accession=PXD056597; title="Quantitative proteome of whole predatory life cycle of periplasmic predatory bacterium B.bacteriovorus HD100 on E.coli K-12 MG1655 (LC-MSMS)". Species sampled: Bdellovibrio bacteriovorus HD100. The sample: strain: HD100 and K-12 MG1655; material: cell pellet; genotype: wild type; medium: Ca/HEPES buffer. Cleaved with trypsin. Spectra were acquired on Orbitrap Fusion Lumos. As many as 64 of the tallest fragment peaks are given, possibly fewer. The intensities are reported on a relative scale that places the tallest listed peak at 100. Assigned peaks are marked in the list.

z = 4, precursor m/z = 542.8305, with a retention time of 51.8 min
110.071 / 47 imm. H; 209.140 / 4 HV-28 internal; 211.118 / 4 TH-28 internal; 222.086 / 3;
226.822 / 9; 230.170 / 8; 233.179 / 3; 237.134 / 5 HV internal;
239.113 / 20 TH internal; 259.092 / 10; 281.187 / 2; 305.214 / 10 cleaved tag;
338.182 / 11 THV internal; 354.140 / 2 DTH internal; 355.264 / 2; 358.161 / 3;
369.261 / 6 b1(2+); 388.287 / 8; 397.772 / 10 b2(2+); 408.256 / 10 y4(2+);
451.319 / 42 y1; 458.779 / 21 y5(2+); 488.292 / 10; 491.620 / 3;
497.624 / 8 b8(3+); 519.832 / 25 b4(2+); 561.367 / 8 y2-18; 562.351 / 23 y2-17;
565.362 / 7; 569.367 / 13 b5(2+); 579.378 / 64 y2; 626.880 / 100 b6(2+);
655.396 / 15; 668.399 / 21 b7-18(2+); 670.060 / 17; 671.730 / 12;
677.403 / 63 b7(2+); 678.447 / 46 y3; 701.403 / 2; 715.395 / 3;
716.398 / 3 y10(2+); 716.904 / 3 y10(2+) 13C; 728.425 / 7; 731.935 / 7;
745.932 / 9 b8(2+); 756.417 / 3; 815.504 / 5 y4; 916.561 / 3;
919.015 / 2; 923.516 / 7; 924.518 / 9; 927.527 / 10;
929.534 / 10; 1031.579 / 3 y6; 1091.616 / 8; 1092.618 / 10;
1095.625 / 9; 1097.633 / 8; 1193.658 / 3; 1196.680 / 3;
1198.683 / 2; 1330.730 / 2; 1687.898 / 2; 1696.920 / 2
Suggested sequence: (tmtpro)-K(tmtpro)GPFVDTHVQK(tmtpro)
Probability: 99%
Could also be: none close
Molecular formula: C81[13C]21H165N19[15N]6O25
Monoisotopic mass: 2167.2935 Da
Bonds covered: 9 of 10
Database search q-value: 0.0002
Protein: Small ribosomal subunit protein uS19 (rpsS, Q6MJ18)
Position in protein: 7-17
Taxon: Bdellovibrio bacteriovorus
Precursor neutral mass: 2167.293 Da